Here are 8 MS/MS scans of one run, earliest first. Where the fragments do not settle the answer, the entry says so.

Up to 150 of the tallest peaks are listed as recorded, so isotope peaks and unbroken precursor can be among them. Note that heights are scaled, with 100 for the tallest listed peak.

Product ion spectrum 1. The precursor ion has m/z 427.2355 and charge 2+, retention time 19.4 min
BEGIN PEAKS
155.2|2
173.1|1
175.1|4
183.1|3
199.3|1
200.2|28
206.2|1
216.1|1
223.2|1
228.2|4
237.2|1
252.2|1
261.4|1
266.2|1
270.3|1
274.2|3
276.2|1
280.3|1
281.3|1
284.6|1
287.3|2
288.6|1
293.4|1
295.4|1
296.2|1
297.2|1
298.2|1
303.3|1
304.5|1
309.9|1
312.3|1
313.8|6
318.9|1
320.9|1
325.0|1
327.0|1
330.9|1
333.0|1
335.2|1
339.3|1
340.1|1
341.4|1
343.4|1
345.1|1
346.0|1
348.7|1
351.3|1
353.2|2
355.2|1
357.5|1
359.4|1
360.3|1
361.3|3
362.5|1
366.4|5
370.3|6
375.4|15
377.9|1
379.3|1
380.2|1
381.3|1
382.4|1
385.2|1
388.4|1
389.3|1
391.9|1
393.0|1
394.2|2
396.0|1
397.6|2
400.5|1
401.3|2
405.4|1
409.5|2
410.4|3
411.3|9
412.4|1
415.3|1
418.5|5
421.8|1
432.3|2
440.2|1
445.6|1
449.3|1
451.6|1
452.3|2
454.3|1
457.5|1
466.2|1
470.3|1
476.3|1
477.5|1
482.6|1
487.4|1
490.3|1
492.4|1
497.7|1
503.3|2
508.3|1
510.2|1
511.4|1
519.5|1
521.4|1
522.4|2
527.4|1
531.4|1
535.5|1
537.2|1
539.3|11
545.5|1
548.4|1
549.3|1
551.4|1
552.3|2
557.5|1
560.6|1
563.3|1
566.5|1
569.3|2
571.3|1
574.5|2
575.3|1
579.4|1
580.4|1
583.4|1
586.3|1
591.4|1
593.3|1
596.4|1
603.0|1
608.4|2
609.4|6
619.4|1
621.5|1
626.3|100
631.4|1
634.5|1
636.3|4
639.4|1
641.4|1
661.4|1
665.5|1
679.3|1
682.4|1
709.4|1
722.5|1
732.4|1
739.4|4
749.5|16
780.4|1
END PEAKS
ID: NISQHVR 98%
Modified residues: none; Precursor error: -0.2 ppm; Measured neutral mass: 852.456 Da
What each peak is:
- 626.3: y5
- 200.2: a2
- 539.3: y4
- 411.3: y3
- 313.8: y5²⁺
- 609.4: y5-NH3
- 370.3: y6²⁺
- 228.2: b2
- 739.4: y6
- 175.1: y1
- 274.2: y2
- 412.4: y3 13C

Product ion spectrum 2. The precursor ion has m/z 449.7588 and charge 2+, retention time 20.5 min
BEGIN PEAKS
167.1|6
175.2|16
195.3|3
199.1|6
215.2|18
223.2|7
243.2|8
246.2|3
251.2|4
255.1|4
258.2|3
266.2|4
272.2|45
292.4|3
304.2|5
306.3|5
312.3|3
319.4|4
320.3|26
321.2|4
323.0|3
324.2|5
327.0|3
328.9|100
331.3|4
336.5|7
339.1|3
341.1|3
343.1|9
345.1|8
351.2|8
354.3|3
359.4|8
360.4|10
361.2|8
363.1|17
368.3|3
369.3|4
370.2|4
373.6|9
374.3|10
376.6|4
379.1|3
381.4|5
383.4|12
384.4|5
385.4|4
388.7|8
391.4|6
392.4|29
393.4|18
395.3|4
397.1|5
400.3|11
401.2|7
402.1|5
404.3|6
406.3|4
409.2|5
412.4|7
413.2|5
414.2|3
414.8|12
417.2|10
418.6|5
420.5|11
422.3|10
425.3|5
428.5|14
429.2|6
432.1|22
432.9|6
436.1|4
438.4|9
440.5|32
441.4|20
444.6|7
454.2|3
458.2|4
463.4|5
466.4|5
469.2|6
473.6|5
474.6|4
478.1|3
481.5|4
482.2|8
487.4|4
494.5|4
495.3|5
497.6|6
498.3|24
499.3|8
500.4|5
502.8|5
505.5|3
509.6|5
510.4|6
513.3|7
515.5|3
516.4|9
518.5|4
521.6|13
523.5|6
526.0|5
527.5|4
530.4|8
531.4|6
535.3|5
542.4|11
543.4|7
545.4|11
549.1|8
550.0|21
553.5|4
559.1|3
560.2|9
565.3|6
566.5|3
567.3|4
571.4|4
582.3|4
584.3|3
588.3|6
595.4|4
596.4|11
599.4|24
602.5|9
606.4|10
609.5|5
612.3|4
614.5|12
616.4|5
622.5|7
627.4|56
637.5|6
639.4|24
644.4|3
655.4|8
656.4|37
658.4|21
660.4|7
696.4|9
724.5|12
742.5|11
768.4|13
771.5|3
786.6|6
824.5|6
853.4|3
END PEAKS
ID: LIRDEPR 85%
Modified residues: none; Precursor error: -0.2 ppm; Measured neutral mass: 897.503 Da
What each peak is:
- 627.4: b5
- 272.2: y2
- 440.5: parent-H2O²⁺
- 498.3: b4
- 175.2: y1
- 768.4: y6-NH3
- 724.5: b6
- 383.4: b3
- 516.4: y4
- 655.4: y5-NH3

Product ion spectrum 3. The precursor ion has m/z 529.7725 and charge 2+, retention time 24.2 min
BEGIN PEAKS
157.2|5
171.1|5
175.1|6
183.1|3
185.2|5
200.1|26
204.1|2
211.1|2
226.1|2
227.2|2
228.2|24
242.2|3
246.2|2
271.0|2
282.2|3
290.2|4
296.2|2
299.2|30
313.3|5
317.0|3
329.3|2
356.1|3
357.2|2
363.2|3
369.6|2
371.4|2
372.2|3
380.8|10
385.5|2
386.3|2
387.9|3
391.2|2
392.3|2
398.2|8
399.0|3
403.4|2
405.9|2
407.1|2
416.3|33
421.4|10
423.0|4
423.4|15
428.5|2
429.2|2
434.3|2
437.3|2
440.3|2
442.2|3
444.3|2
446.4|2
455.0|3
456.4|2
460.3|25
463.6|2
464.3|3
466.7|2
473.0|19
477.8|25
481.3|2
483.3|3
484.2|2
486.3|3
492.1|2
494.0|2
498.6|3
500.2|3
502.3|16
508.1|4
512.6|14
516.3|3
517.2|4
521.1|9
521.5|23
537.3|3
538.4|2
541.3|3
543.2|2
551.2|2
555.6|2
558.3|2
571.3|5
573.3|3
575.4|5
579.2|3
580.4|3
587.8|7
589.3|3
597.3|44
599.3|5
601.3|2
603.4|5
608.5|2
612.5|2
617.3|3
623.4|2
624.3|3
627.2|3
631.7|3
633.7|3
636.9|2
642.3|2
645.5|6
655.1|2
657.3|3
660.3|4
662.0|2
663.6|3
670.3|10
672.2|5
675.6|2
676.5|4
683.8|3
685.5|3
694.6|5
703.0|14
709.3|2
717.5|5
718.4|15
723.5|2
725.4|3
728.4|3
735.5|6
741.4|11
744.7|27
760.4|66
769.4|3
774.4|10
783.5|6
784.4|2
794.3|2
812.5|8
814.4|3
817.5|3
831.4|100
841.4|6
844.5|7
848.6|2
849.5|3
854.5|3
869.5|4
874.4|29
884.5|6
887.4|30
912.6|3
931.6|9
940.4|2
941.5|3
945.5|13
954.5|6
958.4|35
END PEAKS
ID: NLAYHGIDR 95%
Modified residues: none; Precursor error: -0.0 ppm; Measured neutral mass: 1057.530 Da
What each peak is:
- 831.4: y7
- 760.4: y6
- 597.3: y5
- 416.3: y7²⁺
- 299.2: b3
- 200.1: a2
- 460.3: y4
- 228.2: b2
- 473.0: y8²⁺
- 380.8: y6²⁺
- 521.1: parent-H2O²⁺
- 175.1: y1
- 884.5: b8
- 157.2: y1-H2O
- 599.3: b5
- 290.2: y2
- 769.4: b7
- 442.2: y4-H2O
- 814.4: y7-NH3
- 282.2: b3-NH3

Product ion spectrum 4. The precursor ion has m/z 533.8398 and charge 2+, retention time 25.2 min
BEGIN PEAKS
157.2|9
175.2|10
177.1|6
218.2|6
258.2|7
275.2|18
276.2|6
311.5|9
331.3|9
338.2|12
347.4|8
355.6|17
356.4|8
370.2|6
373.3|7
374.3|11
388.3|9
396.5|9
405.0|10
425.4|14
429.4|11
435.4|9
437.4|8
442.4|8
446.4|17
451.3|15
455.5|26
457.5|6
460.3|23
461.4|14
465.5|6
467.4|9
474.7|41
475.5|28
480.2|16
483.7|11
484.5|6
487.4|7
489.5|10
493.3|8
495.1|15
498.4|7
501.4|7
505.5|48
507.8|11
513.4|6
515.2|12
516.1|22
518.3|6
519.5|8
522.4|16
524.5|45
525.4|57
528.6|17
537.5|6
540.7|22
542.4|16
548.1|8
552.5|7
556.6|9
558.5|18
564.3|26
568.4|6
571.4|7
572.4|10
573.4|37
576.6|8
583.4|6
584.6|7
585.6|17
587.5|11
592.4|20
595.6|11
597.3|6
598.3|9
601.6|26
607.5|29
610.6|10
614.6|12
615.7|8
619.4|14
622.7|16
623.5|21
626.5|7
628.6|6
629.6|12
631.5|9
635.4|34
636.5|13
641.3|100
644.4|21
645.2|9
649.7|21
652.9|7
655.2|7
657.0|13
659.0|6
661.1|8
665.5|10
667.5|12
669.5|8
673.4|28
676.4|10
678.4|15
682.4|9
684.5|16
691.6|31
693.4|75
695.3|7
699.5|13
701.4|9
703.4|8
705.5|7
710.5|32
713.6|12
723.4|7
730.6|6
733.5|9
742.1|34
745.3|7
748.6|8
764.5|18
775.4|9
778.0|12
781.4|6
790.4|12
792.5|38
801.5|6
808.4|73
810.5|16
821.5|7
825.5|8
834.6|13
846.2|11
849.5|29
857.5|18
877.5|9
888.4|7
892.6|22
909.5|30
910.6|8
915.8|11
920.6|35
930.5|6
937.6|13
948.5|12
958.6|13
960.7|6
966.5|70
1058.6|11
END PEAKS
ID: RVAVVPAVGAK 90%
Modified residues: none; Precursor error: -0.8 ppm; Measured neutral mass: 1065.665 Da
What each peak is:
- 641.3: y7
- 693.4: b7
- 524.5: parent-H2O²⁺
- 792.5: b8
- 920.6: b10
- 849.5: b9
- 275.2: y3
- 542.4: y6
- 374.3: y4
- 676.4: b7-NH3
- 775.4: b8-NH3
- 910.6: y10
- 258.2: y3-NH3
- 723.4: y8-NH3
- 218.2: y2

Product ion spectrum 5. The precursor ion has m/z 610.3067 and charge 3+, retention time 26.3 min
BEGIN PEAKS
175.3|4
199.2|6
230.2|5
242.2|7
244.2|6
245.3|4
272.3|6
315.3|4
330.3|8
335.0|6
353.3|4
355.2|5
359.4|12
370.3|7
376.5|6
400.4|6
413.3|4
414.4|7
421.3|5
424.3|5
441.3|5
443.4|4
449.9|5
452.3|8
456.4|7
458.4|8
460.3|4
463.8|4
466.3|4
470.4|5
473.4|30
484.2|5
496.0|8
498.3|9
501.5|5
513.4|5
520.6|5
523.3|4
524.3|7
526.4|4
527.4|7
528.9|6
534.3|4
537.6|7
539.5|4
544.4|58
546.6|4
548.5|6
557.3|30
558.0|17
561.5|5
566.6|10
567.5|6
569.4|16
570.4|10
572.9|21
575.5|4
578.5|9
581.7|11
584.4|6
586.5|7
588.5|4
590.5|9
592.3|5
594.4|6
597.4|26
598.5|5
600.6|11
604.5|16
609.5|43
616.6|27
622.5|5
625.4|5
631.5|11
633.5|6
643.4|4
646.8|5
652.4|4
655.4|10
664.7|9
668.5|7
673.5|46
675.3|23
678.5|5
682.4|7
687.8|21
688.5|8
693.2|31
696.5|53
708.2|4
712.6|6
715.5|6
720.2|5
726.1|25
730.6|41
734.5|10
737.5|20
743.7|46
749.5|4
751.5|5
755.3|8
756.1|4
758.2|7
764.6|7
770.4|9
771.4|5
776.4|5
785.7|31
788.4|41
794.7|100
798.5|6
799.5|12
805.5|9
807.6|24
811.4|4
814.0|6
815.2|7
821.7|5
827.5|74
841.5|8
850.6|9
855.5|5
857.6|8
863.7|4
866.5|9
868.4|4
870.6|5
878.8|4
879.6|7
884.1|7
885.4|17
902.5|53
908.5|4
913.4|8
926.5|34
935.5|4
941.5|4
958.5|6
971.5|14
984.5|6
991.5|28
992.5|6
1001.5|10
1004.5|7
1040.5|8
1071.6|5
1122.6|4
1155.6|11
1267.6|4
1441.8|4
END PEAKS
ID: no reliable match
Measured neutral mass: 1827.898 Da

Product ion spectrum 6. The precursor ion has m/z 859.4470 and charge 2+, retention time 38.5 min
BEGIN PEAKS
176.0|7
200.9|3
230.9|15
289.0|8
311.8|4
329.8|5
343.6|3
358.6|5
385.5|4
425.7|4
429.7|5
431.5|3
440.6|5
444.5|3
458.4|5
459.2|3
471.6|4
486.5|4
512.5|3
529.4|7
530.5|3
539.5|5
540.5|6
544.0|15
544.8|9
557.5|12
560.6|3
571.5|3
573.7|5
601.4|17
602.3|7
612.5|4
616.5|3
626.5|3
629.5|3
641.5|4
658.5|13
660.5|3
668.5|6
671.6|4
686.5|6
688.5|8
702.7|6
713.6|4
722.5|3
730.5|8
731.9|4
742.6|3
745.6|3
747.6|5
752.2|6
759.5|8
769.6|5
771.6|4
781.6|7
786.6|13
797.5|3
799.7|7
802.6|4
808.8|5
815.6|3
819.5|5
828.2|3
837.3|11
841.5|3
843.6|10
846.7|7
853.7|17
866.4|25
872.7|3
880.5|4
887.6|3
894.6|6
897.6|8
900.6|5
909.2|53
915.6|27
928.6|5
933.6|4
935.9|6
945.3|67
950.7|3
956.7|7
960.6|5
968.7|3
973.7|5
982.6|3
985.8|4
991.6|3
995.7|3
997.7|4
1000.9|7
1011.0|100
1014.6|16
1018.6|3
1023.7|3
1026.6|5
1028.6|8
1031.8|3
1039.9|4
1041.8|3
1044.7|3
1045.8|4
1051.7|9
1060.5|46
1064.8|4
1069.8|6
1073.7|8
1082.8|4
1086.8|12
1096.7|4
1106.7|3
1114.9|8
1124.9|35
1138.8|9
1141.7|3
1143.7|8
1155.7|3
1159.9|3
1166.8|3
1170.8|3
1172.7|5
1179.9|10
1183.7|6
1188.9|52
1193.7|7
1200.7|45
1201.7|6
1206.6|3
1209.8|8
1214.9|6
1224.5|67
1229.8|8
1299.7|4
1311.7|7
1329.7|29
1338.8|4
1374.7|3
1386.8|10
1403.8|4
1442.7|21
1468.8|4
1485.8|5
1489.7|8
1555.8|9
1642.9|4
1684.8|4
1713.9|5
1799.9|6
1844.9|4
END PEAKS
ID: not identified
Measured neutral mass: 1716.879 Da

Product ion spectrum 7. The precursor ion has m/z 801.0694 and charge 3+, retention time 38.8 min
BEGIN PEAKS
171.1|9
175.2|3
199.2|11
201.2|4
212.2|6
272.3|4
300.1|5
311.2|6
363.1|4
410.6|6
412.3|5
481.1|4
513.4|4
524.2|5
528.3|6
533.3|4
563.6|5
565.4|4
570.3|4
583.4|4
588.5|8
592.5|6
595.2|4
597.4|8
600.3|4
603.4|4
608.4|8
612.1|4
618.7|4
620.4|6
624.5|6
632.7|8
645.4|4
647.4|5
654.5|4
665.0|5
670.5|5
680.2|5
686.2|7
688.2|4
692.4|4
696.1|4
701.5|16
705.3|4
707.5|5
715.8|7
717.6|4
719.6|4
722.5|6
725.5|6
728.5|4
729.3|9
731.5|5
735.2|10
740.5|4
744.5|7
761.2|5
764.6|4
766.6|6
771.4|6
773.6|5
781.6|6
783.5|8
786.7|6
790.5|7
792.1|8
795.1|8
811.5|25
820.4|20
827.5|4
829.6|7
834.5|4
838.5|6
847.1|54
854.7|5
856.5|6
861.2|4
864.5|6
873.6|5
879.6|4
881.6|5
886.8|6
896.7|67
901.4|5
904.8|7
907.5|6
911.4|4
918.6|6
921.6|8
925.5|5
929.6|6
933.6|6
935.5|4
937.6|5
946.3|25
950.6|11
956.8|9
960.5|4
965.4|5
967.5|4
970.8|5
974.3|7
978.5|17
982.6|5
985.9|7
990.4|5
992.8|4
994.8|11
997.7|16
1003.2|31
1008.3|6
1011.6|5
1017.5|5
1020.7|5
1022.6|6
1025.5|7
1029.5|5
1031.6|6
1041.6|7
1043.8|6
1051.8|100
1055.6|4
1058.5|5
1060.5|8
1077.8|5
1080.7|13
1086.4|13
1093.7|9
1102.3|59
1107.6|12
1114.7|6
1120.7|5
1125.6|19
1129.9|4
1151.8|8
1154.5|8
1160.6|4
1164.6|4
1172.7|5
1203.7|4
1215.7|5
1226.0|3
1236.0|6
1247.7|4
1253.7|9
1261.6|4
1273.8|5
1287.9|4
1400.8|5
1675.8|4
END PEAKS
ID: VVTPNVVAGYADRFYEMGISGR 99%
Modified residues: none; Precursor error: -1.4 ppm; Measured neutral mass: 2400.186 Da
What each peak is:
- 1051.8: y19²⁺
- 896.7: y16²⁺
- 1102.3: y20²⁺
- 847.1: y15²⁺
- 1003.2: y18²⁺
- 946.3: y17²⁺
- 811.5: y14²⁺
- 820.4: b9-NH3
- 701.5: y12²⁺ or y19³⁺
- 199.2: b2
- 735.2: y20³⁺
- 171.1: a2
- 729.3: y20-H2O³⁺
- 956.8: b17²⁺
- 1151.8: y21²⁺
- 795.1: parent-H2O³⁺
- 620.4: y6
- 300.1: b3
- 175.2: y1

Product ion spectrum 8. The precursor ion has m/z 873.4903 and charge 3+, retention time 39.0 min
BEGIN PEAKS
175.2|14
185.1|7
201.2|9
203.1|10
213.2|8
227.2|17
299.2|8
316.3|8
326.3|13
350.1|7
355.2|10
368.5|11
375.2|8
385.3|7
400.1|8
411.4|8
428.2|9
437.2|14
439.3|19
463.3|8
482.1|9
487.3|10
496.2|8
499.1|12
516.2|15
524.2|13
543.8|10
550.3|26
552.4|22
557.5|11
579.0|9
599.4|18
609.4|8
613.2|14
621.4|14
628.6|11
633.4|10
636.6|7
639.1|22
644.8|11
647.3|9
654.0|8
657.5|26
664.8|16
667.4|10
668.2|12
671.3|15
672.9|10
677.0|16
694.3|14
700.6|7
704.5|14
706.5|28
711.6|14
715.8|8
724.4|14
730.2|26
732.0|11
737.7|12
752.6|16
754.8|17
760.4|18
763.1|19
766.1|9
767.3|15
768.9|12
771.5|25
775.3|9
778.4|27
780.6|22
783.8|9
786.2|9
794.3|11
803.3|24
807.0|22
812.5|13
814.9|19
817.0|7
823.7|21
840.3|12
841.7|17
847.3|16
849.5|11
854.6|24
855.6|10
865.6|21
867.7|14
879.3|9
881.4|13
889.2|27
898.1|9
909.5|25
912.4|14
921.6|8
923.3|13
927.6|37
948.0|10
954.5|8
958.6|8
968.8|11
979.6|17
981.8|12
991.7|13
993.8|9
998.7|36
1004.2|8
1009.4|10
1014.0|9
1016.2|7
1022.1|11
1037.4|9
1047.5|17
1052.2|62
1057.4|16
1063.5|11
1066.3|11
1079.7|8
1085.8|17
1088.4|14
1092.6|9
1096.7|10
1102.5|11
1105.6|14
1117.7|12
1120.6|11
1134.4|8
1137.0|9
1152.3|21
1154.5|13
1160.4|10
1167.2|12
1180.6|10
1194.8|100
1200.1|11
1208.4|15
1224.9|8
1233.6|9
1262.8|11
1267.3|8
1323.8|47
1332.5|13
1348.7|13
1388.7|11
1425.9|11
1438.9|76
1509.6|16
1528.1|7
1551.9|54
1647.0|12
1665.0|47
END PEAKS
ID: AMLAEPEVLLLDEPVAGVNPTLAKK 95%
Modified residues: none; Precursor error: +3.4 ppm; Measured neutral mass: 2617.449 Da
What each peak is:
- 1194.8: y12
- 1438.9: y14
- 1052.2: y20²⁺
- 1551.9: y15
- 1665.0: y16
- 1323.8: y13
- 927.6: y9
- 998.7: y10
- 657.5: y6
- 771.5: y7
- 1152.3: y22²⁺
- 516.2: b5
- 724.4: b7-H2O
- 981.8: b19²⁺
- 203.1: b2
- 1180.6: b11
- 1079.7: y11-H2O
- 954.5: b9
- 316.3: b3
- 185.1: b2-H2O

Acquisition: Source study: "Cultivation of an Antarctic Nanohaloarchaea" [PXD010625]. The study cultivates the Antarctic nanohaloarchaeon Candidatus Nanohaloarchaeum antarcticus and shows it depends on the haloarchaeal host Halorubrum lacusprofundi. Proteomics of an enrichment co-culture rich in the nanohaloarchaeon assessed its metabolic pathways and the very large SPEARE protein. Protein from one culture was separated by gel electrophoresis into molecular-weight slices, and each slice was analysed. Experimental condition: run type: fraction series; organism: Candidatus Nanohaloarchaeum antarcticus with Halorubrum lacusprofundi (enrichment co-culture); material: cells (whole cell protein extract); extract: SDS-PAGE gel slice, in-gel trypsin digest; fraction: gel slice below 52 kDa. The enzyme used for digestion was trypsin. The mass spectrometer used for acquisition was Orbitrap Fusion Lumos. Expect fragment mass errors of up to 0.5 m/z.